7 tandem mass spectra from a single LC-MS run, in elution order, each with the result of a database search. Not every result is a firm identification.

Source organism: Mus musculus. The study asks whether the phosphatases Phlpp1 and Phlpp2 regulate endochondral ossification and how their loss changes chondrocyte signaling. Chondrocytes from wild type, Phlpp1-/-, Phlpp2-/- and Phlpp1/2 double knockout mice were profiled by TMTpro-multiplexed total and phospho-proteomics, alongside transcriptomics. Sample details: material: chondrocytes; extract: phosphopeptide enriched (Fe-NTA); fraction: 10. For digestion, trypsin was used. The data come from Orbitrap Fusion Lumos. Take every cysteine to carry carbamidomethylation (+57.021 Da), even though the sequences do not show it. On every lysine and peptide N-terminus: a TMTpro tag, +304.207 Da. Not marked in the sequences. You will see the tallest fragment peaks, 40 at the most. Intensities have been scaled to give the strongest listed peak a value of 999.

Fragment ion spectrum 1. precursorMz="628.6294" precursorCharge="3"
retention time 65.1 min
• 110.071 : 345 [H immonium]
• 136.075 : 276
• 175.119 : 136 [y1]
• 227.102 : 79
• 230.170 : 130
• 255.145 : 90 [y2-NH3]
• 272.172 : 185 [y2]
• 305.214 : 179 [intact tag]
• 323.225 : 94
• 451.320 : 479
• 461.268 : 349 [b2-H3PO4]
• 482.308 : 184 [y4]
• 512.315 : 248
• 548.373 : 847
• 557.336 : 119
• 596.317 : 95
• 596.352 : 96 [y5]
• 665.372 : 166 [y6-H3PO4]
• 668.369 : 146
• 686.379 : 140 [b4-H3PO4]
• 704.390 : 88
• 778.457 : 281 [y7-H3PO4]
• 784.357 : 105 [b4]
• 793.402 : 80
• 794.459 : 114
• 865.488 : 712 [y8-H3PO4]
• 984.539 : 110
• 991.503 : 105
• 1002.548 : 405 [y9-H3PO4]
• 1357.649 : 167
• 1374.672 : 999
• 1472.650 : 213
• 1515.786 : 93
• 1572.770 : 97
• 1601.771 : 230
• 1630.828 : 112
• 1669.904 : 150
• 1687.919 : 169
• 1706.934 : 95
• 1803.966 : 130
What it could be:
* SS[Phospho]PQHSLS[Phospho]NPLPR [75%]
* S[Phospho]SPQHSLS[Phospho]NPLPR [25%]

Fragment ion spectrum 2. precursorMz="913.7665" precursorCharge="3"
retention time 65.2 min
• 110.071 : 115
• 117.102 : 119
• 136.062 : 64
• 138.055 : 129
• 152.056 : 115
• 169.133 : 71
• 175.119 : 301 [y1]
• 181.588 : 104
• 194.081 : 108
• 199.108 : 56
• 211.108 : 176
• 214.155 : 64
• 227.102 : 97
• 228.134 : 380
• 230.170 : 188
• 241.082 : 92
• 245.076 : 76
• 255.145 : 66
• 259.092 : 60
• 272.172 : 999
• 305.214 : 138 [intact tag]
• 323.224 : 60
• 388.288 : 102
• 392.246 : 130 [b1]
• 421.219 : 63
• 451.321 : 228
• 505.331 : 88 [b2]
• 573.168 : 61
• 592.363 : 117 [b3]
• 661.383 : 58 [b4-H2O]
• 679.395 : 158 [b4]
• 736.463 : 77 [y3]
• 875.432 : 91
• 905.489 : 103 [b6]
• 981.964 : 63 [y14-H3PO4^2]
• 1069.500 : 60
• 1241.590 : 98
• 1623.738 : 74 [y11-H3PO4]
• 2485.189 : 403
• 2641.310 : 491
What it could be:
* SLSSPELDS[Phospho]ESEENDKER [45%]
* SLSSPELDSES[Phospho]EENDKER [45%]

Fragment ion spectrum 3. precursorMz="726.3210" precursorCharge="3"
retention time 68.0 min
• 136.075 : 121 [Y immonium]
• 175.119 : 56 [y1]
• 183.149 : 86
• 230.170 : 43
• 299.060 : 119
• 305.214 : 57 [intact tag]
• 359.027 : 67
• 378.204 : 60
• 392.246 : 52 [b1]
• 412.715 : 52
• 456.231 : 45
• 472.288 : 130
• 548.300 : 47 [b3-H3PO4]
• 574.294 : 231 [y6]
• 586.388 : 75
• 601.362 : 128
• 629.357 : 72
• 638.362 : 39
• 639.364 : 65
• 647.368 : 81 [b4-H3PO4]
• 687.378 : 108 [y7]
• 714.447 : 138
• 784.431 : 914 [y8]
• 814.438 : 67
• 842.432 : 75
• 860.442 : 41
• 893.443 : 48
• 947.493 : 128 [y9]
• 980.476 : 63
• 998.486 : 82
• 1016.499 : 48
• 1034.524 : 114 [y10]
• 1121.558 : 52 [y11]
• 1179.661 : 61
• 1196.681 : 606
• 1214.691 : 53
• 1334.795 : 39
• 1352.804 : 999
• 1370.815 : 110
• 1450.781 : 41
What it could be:
* SS[Phospho]SVGS[Phospho]SSSYPISSAGPR [25%]
* SSS[Phospho]VGS[Phospho]SSSYPISSAGPR [25%]
* SS[Phospho]SVGSS[Phospho]SSYPISSAGPR [15%]
* SSS[Phospho]VGSS[Phospho]SSYPISSAGPR [15%]

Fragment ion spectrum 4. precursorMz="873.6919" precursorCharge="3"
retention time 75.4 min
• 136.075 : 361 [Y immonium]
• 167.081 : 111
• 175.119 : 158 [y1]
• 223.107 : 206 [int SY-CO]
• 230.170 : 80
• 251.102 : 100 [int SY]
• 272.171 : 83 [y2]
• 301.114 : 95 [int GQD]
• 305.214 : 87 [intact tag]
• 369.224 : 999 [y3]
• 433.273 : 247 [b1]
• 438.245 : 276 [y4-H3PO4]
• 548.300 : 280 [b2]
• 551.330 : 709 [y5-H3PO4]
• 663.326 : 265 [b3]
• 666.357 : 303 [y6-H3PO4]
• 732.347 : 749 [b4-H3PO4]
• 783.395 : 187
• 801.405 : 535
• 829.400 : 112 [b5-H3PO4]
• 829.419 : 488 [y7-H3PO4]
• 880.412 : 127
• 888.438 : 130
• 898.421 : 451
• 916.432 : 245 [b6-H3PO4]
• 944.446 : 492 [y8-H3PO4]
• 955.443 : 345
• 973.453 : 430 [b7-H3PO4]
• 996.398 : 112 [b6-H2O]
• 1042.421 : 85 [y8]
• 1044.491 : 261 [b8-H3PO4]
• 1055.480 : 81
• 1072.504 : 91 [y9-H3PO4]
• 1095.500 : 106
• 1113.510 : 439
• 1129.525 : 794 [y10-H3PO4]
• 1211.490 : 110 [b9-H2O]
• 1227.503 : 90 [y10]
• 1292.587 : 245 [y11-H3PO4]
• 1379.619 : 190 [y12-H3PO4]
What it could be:
* QDDS[Phospho]PSGASYGQDYDLS[Phospho]PPR [98%]
Calculated mass: 2618.0536 Da
Precursor error: +0.1 ppm
Residues whose order the peaks leave open: S4-Y10, G11-Q12, D13-S17

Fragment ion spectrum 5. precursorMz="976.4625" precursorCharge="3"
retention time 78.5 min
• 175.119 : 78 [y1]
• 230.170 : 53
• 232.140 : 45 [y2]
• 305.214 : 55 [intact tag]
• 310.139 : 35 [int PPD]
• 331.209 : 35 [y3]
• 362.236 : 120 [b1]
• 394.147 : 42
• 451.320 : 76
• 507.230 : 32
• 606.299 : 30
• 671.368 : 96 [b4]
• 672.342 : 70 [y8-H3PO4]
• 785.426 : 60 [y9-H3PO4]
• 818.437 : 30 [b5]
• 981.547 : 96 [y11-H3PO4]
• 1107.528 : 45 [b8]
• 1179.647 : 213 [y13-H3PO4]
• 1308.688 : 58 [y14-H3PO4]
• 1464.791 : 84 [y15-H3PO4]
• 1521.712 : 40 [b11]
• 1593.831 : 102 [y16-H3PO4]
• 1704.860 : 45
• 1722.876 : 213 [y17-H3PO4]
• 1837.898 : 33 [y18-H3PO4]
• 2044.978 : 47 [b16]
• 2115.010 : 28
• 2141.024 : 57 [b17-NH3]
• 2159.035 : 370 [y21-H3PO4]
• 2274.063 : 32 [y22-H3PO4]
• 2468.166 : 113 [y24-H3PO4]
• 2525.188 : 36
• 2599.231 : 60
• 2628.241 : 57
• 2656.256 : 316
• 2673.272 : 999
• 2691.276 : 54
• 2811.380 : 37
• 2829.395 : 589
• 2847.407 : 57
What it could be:
* GPPDFSSDEEREPTPVLGS[Phospho]GASVGR [60%]
* GPPDFSSDEEREPTPVLGSGAS[Phospho]VGR [40%]

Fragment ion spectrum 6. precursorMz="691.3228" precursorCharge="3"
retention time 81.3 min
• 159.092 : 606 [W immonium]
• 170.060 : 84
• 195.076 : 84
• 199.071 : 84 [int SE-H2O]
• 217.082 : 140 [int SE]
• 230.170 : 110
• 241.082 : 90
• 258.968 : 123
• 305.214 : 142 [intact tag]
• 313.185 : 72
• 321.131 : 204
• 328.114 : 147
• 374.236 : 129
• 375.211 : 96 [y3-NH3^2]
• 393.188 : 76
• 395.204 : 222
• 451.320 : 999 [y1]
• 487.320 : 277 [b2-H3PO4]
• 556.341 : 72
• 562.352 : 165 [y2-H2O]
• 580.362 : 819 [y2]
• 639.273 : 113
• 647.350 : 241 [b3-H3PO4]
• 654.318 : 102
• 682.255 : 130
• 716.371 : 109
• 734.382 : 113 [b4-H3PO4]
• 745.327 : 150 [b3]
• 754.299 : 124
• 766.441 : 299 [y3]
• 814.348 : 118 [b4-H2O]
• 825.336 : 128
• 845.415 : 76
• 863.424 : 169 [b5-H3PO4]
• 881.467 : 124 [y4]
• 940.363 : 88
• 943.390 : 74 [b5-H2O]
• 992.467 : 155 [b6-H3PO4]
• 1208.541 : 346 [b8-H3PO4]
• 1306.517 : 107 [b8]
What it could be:
* S[Phospho]LCSEETDWEK [99%]
Calculated mass: 2070.9466 Da
Precursor error: -0.0 ppm
Residues whose order the peaks leave open: S1-C3, S4-T7

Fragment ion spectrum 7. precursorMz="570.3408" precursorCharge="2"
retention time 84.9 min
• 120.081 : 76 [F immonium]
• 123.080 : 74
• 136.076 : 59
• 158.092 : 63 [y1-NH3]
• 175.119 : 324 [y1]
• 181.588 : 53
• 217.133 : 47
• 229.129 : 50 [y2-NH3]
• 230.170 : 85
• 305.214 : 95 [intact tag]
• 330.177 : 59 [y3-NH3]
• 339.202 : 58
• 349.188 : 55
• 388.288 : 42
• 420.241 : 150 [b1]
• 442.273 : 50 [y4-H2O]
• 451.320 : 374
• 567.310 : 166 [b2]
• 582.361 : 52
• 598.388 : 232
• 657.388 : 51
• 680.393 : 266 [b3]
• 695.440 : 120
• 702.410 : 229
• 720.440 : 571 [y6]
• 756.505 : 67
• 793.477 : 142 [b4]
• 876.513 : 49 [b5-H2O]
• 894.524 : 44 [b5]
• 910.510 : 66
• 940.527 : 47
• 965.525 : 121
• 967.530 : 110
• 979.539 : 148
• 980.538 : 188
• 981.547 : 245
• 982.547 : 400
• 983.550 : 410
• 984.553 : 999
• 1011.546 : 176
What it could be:
* DFLLTAR [99%]
Calculated mass: 1138.6671 Da
Precursor error: -0.0 ppm
Residues whose order the peaks leave open: none